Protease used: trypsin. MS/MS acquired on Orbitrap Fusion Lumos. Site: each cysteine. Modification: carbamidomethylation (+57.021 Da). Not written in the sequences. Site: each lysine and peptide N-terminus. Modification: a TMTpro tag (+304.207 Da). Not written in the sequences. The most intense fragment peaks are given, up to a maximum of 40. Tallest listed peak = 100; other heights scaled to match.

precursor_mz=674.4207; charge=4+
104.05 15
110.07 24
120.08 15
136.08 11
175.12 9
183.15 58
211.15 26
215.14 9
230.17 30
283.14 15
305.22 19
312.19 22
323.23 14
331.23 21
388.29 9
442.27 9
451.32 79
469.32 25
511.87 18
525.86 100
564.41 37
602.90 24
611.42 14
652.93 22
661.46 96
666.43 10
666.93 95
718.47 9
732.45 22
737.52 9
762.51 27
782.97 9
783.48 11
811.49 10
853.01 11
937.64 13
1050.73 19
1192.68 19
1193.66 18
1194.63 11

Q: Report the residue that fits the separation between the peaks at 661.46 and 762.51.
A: Observed 101.05, residue mass 101.05, matched to threonine (T).

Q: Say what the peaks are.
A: y1 (451.32), y2 (564.41), y3 (661.46), y3²⁺ (331.23), y4 (762.51), b1 (737.52), b3 (937.64), b3²⁺ (469.32), b4 (1050.73), b4²⁺ (525.86), b6²⁺ (602.90), b7²⁺ (666.93), b8²⁺ (732.45), b9²⁺ (782.97), b10²⁺ (811.49), b11-H2O²⁺ (853.01), internal LP-CO (183.15), internal LP (211.15), internal IT (215.14), internal PGQ (283.14), internal TPI (312.19), M immonium (104.05), cleaved tag (305.22), b9²⁺+i (783.48)

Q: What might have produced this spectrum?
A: KISLPGQMTGTPITPLK
Est. probability: 0.99

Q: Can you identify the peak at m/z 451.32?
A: m/z: 451.32 | Ion: y1 | Description: the last residue (K), charge 1+

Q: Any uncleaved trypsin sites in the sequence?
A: Missed cleavages: 1; C-terminal to K1.

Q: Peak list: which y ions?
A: y1, y2, y3 and y4.